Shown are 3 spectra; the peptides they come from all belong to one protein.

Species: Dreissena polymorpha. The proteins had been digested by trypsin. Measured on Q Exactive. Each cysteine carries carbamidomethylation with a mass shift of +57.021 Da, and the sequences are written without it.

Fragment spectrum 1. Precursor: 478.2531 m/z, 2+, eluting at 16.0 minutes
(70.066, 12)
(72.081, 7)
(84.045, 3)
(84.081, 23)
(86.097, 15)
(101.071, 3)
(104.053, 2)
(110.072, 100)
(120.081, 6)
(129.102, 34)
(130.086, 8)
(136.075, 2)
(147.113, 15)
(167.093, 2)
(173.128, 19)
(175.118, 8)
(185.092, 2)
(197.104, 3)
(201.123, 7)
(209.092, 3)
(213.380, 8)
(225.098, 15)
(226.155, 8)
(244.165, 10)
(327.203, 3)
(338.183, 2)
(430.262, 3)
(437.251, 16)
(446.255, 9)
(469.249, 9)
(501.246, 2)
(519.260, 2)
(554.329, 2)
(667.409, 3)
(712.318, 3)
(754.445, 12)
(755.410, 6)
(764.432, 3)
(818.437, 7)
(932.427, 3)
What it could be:
  HSLVQM[Oxidation]PK | confident
Labelled peaks:
| m/z | ion |
|---|---|
| 70.066 | immonium P |
| 72.081 | immonium V |
| 84.045 | immonium Q-NH3 |
| 84.081 | immonium K-NH3 |
| 86.097 | immonium L/I |
| 101.071 | immonium Q |
| 104.053 | immonium M |
| 110.072 | immonium H |
| 129.102 | y1-H2O |
| 130.086 | y1-NH3 |
| 147.113 | y1 |
| 173.128 | int(SL-CO) |
| 197.104 | a2 |
| 201.123 | int(SL) |
| 225.098 | b2 |
| 226.155 | y2-H2O |
| 244.165 | y2 |
| 327.203 | y3-CH4SO |
| 338.183 | b3 |
| 437.251 | b4 |
| 446.255 | precursor-CH4SO++ |
| 469.249 | precursor-H2O++ |
| 501.246 | y4-H2O |
| 519.260 | y4 |
| 554.329 | y5-CH4SO |
| 754.445 | y7-CH4SO |
| 818.437 | y7 |

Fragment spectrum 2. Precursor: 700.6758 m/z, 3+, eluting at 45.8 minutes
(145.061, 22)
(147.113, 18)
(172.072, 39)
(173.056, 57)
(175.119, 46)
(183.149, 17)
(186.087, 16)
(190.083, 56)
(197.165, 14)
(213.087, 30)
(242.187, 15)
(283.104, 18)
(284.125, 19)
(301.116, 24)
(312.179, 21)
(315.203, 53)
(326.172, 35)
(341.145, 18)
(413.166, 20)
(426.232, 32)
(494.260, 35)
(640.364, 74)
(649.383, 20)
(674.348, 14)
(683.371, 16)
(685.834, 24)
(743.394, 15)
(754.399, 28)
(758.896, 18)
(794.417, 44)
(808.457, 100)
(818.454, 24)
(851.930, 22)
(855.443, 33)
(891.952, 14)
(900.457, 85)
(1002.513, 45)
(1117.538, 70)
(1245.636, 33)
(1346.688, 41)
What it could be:
  DGQPDAGLTKDFTNSQLHR | confident
Labelled peaks:
| m/z | ion |
|---|---|
| 145.061 | a2 |
| 173.056 | b2 |
| 175.119 | y1 |
| 186.087 | int(GQ) |
| 213.087 | int(PD) |
| 283.104 | b3-H2O |
| 284.125 | int(PDA) |
| 301.116 | b3 |
| 312.179 | y2 |
| 341.145 | int(QPD) |
| 754.399 | y6 |
| 758.896 | y13++ |
| 794.417 | y14++ |
| 851.930 | y15++ |
| 855.443 | y7 |
| 891.952 | y16-NH3++ |
| 900.457 | y16++ |
| 1002.513 | y8 |
| 1117.538 | y9 |
| 1245.636 | y10 |
| 1346.688 | y11 |

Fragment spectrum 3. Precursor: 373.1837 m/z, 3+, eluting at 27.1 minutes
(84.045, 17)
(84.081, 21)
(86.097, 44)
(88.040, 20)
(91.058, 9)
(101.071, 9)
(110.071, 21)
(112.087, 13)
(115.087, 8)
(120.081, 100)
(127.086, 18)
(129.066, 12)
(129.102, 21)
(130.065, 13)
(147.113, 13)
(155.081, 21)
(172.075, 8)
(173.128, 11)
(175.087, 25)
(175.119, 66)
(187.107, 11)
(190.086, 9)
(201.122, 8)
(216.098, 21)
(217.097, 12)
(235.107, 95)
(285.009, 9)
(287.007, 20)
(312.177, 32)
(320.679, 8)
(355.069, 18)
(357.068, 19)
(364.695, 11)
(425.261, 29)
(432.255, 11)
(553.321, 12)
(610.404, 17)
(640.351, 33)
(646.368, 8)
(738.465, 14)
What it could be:
  DFTNSQLHR | confident
Labelled peaks:
| m/z | ion |
|---|---|
| 84.045 | immonium Q-NH3 |
| 86.097 | immonium L/I |
| 88.040 | a1 |
| 101.071 | immonium Q |
| 110.071 | immonium H |
| 112.087 | immonium R-NH3 |
| 120.081 | immonium F |
| 175.119 | y1 |
| 216.098 | int(TN) |
| 235.107 | a2 |
| 312.177 | y2 |
| 320.679 | y5++ |
| 425.261 | y3 |
| 553.321 | y4 |
| 640.351 | y5 |

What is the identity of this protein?
RRM domain-containing protein (DPMN_081978, A0A9D4BIB9).

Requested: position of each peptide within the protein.
HSLVQMPK (528-535), DGQPDAGLTKDFTNSQLHR (536-554), DFTNSQLHR (546-554).

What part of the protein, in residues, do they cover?
The peptides include 27 of the 647 residues of the protein (4%).